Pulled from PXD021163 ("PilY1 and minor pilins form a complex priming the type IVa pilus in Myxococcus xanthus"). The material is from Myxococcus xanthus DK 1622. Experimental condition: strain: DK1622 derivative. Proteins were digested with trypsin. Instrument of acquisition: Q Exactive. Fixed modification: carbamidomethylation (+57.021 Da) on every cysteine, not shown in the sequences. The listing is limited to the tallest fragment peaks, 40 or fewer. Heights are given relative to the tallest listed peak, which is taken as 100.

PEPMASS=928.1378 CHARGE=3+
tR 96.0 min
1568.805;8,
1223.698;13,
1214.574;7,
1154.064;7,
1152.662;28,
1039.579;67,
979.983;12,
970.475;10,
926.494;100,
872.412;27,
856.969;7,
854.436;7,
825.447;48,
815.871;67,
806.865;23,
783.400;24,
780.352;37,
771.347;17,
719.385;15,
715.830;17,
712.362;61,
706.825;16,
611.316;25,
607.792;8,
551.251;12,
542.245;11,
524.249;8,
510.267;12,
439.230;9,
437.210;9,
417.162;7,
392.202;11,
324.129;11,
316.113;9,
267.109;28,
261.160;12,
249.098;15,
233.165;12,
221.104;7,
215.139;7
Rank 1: EHGLSPDHIDITDEALLTLTTAYTR - 99%
Modifications: none
Theoretical neutral mass: 2781.3821 Da
Precursor mass error: +3.4 ppm
Bonds covered: 16 of 24
Order not shown by the fragments: E1-H2, P6-D10, T12-D13, Y23-R25
Ion assignments: 439.230 [y3], 510.267 [y4], 611.316 [y5], 712.362 [y6], 825.447 [y7], 926.494 [y8], 1039.579 [y9], 1152.662 [y10], 1223.698 [y11], 1568.805 [y14], 267.109 [b2], 324.129 [b3], 437.210 [b4], 524.249 [b5], 551.251 [b10 2+], 1214.574 [b11], 607.792 [b11 2+], 715.830 [b13 2+], 780.352 [b14 2+], 815.871 [b15 2+], 872.412 [b16 2+], 249.098 [b2-H2O], 542.245 [b10-H2O 2+], 706.825 [b13-H2O 2+], 771.347 [b14-H2O 2+], 806.865 [b15-H2O 2+], 970.475 [b18-H2O 2+], 215.139 [int(IT)], 316.113 [int(DEA)], 417.162 [int(TDEA)]